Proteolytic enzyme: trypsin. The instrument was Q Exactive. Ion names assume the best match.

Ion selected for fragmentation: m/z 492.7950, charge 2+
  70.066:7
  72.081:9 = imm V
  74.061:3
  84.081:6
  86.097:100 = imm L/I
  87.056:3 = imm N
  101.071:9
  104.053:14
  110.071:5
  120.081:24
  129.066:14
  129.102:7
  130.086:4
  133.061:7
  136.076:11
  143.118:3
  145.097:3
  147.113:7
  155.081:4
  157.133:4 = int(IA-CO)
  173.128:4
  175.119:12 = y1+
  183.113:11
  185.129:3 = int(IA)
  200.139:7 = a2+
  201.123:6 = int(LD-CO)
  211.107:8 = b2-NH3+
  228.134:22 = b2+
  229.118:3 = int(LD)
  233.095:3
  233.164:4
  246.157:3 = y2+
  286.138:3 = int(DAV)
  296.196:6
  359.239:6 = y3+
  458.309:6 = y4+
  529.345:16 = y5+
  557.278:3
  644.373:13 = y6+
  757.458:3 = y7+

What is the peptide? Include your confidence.
LNLDAVIAR
Certainty: firm